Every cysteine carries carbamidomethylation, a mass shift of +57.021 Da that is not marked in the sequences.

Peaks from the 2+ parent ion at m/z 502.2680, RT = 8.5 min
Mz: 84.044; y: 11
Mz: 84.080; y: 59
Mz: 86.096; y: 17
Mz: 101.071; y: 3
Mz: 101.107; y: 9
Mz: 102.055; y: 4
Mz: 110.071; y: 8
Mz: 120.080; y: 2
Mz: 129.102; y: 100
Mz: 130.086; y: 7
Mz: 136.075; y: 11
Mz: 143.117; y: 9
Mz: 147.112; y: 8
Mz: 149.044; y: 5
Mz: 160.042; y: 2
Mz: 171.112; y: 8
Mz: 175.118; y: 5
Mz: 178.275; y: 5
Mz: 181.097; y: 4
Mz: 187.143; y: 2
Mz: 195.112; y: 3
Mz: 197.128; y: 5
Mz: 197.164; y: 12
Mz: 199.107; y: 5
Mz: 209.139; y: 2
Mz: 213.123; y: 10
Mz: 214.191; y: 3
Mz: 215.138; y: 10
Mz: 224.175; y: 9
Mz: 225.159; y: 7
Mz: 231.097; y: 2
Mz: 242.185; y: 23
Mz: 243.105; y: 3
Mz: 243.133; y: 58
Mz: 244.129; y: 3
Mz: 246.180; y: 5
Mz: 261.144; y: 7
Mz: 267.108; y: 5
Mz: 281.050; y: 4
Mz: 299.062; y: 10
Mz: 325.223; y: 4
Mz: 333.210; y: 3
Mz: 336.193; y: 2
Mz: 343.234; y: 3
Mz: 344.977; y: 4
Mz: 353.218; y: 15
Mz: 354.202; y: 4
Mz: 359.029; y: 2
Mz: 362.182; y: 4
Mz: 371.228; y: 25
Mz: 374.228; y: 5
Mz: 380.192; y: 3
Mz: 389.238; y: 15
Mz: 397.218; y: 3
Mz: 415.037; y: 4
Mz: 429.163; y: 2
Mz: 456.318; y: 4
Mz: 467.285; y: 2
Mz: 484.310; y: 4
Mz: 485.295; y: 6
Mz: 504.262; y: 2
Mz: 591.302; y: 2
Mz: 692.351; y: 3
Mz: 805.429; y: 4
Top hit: PTLTEESVK
Probability correct: 80%
Close rivals: n/a
Precursor neutral mass: 1002.521 Da
Fragment annotation: immonium E-H2O (84.044); immonium K-NH3 (84.080); immonium L/I (86.096); immonium K (101.107); immonium E (102.055); y1-H2O (129.102); y1-NH3 (130.086); y1 (147.112); a2 (171.112); b2-H2O (181.097); b2 (199.107); y2 (246.180); y3 (333.210); y5 (591.302); y6 (692.351); y7 (805.429)

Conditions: Sample species: Homo sapiens. Recorded for this sample: material: conditioned medium; strain: leader subpopulation. The proteins were cleaved with trypsin. Acquisition details: instrument Thermo Orbitrap Fusion Lumos Tribrid, fragmentation HCD.